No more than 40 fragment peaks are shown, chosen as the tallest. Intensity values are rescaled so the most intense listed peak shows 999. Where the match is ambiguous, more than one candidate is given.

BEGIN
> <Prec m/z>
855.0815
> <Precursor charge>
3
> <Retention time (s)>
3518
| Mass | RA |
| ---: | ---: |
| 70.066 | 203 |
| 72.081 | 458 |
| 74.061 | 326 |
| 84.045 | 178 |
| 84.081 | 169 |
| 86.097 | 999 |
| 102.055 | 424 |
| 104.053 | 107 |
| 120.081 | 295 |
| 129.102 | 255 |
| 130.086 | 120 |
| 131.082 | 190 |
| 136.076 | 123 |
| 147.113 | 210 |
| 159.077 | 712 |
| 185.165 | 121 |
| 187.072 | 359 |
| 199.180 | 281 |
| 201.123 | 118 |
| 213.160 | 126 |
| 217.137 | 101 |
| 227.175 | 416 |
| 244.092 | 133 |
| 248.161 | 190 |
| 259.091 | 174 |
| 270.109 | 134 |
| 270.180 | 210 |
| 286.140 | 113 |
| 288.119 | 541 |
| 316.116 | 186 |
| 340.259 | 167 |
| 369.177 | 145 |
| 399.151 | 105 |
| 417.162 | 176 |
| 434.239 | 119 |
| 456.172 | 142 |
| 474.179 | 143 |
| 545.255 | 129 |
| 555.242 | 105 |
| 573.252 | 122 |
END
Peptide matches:
  TGEEGVLLLMSDSTNAERPEWTK: 90%
Modified residues: none; Calculated mass: 2562.2272 Da; Precursor error: -1.8 ppm; Cleavages seen: 8 of 22; Precursor neutral mass: 2562.223 Da; Stretches of unproven order: T1-G2, L7-E20
Interpreted peaks: 147.113 [y1 +K], 74.061 [y1^2], 248.161 [y2 +T], 434.239 [y3 +W], 159.077 [b2 +TG], 288.119 [b3 +E], 417.162 [b4 +E], 474.179 [b5 +G], 573.252 [b6 +V], 129.102 [y1-18], 130.086 [y1-17], 270.109 [b3-18], 399.151 [b4-18], 456.172 [b5-18], 555.242 [b6-18], 131.082 [a2], 545.255 [a6], 185.165 [VL-28 internal], 187.072 [GE internal], 199.180 [LL-28 internal], 213.160 [VL internal], 227.175 [LL internal], 259.091 [EE internal], 270.180 [GVL internal], 286.140 [EGV internal], 316.116 [GEE internal], 340.259 [LLL internal], 70.066 [P immonium], 72.081 [V immonium], 84.045 [E-18 immonium], 84.081 [K-17 immonium], 86.097 [L/I immonium], 102.055 [E immonium], 104.053 [M immonium]

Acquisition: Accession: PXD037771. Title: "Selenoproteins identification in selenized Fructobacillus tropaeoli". Taxon: Fructobacillus tropaeoli. Peptides were produced with trypsin as the protease. Tandem mass spectra were obtained on Q Exactive HF by means of HCD fragmentation.